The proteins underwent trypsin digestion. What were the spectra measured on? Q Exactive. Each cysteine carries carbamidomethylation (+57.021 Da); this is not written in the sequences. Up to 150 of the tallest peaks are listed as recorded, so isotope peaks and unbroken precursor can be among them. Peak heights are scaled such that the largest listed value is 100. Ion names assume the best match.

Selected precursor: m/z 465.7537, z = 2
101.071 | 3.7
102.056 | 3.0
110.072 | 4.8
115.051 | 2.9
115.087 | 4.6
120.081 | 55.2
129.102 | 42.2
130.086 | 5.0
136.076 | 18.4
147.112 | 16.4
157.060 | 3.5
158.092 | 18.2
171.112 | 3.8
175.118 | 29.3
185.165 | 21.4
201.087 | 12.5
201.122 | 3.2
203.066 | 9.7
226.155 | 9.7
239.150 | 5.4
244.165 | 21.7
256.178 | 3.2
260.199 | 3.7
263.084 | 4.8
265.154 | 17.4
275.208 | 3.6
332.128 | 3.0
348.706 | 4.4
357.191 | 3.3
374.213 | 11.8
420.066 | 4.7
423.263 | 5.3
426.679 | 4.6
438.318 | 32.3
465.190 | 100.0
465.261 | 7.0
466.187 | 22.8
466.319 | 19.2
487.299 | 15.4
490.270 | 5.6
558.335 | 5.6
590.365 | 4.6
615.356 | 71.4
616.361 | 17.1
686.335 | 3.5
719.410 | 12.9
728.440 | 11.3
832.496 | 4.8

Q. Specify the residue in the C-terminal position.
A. R = arginine.

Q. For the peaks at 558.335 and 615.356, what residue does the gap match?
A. The two peaks differ by 57.021; this matches glycine (G), residue mass 57.021.

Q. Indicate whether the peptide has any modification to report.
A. None.

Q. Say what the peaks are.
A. {"175.118": "y1 +R", "374.213": "y3 +AQ", "487.299": "y4 +L", "558.335": "y5 +A", "615.356": "y6 +G", "728.440": "y7 +I", "203.066": "b2 +SD", "158.092": "y1-NH3", "357.191": "y3-NH3", "101.071": "imm. Q", "616.361": "y6 13C"}

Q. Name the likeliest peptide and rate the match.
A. SDIGALAQR
How sure: 99%

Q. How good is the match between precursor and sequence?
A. Taking 465.7538 as the calculated m/z, the error equals -0.2 ppm.

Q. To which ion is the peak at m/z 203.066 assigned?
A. Peak at m/z 203.066, assigned b2: the first 2 residues (SD), charge 1+.